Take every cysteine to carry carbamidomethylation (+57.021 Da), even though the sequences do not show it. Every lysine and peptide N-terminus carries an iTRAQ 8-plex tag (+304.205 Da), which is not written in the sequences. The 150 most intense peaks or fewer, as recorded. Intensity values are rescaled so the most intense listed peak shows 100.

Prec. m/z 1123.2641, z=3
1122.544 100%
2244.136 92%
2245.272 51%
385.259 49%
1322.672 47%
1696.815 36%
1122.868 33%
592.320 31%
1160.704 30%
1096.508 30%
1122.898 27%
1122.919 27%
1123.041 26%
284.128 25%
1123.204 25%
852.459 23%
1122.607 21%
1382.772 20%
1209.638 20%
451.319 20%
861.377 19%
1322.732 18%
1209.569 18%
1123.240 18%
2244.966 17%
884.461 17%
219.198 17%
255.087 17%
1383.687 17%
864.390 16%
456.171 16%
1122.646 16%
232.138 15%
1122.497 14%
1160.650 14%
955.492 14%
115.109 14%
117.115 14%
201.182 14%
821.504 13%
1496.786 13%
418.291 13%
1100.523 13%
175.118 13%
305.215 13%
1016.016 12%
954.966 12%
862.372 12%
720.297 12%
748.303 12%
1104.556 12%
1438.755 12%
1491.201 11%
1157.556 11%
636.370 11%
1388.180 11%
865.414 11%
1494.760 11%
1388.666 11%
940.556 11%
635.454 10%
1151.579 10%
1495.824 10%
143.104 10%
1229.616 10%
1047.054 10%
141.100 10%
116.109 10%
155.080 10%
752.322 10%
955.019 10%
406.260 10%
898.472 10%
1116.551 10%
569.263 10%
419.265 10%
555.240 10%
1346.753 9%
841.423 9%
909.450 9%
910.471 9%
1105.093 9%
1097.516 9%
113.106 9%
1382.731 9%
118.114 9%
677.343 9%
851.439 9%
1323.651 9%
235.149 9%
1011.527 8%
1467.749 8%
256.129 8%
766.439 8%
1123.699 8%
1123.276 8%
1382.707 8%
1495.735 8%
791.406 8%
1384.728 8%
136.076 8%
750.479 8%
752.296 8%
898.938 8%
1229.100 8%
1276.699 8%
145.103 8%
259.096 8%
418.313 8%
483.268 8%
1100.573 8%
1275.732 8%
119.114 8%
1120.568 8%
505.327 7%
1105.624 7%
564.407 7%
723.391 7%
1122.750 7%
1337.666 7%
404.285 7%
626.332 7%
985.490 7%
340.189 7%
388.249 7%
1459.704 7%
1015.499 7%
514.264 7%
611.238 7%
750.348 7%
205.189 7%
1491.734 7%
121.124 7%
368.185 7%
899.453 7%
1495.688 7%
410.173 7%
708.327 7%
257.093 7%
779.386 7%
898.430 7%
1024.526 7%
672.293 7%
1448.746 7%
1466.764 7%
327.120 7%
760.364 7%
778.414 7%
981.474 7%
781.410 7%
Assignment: NQEAHTN[Deamidated]GPVLDDVLLADPEIADAIK
Confidence: 98%
Molecular formula: C133[13C]14H239N37[15N]2O50; Monoisotopic mass: 3366.7768 Da; Share of listed intensity explained: 18%; Bond coverage: 19 of 25; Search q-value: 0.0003
Annotation:
reporter ion	113.106
reporter ion	115.109
reporter ion	116.109
reporter ion	117.115
reporter ion	118.114
reporter ion	119.114
whole tag	305.215
b1	419.265
y1	451.319
y2	564.407
y3	635.454
b10^2	677.343
y4	750.479
b12^2	791.406
y5	821.504
b5	884.461
b14^2	898.430
b14^2 isotope	898.938
b15^2	954.966
b6	985.490
b16^2	1011.527
b17^2	1047.054
b7	1100.523
b18^2	1104.556
precursor^3	1123.276
b8	1157.556
y8	1160.704
y9	1275.732
y10	1346.753
b11-H2O	1448.746
b11	1466.764
b13	1696.815

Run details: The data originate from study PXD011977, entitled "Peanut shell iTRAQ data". The analysed material came from Arachis hypogaea. Experimental condition: run type: fraction series; material: shell; extract: high-pH reversed-phase peptide fraction; itraq channels: mixed treatment conditions. Digestion was done with trypsin. The instrument was TripleTOF 5600.